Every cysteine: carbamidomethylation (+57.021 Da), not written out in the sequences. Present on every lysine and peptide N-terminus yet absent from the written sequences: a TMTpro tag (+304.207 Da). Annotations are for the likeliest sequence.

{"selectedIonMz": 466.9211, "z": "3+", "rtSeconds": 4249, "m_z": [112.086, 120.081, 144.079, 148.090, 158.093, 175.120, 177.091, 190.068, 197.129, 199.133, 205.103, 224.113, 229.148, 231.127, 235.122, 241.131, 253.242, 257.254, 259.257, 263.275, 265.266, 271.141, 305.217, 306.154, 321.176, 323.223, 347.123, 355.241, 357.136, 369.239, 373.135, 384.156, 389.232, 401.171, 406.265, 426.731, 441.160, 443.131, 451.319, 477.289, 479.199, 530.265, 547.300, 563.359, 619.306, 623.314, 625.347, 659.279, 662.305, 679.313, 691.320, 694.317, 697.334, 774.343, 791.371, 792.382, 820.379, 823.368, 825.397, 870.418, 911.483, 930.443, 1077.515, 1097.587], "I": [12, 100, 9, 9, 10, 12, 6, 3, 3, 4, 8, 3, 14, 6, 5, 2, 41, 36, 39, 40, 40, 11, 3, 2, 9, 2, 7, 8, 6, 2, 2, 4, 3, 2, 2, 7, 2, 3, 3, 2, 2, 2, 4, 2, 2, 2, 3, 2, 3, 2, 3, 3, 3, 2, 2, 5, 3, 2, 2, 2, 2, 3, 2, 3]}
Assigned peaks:
112.086  immonium R-NH3
120.081  immonium F
158.093  y(1)-NH3
175.120  y(1)
306.154  y(2)
373.135  int(EDQ)
426.731  b(4)++
530.265  y(4)-NH3
547.300  y(4)
774.343  y(6)-NH3
791.371  y(6)
930.443  y(7)-NH3
Plausible peptides:
1. FREDQIMR (probable)
Calculated mass: 1397.7410 Da
Precursor mass error: +0.3 ppm
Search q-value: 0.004
Neutral mass: 1397.741 Da

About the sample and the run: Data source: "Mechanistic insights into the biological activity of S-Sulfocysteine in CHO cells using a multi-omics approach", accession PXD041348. Organism: Cricetulus griseus. Sample details: run type: fraction series; strain: CHO-K1 GS; material: cells; extract: tryptic peptides, high pH reversed-phase fraction; fraction: fraction 2. The digest was prepared with trypsin. Mass spectrometer used: timsTOF Pro.